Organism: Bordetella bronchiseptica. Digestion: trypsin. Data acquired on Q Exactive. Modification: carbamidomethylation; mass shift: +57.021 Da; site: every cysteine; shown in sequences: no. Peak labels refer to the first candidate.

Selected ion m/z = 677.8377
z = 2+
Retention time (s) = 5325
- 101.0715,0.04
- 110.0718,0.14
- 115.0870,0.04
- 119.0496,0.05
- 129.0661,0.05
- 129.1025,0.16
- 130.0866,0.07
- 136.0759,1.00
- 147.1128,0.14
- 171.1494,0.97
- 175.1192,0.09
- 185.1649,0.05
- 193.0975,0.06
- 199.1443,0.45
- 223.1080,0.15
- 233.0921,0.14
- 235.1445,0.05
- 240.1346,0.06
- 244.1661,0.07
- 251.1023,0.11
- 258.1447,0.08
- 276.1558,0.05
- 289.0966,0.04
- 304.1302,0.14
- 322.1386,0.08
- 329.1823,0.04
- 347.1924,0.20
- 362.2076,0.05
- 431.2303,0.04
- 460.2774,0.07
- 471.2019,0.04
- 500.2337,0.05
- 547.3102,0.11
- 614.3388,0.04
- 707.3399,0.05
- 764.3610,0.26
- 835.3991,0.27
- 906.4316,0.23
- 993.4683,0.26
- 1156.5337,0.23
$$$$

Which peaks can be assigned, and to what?
int AG-CO: 101.0715
int AG: 129.0661
y1-H2O: 129.1025
y1-NH3: 130.0866
immonium Y: 136.0759
y1: 147.1128
a2: 171.1494
b2: 199.1443
int YS-CO: 223.1080
int YS-H2O: 233.0921
int YS: 251.1023
y2-H2O: 258.1447
y2: 276.1558
int AGC: 289.0966
int YSA-H2O: 304.1302
int YSA: 322.1386
y3-H2O: 329.1823
y3: 347.1924
b3: 362.2076
b4-H2O: 431.2303
y4: 460.2774
y5: 547.3102
y6: 707.3399
y7: 764.3610
y8: 835.3991
y9: 906.4316
y10: 993.4683
y11: 1156.5337

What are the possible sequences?
VVYSAAGCSIAEK
Probability correct: 99%

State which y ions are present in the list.
y1, y2, y3, y4, y5, y6, y7, y8, y9, y10 and y11.

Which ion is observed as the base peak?
m/z 136.0759 is due to immonium Y, that is, the immonium ion of tyrosine.

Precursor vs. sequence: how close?
Compared with the calculated m/z (677.8372), the error amounts to +0.7 ppm.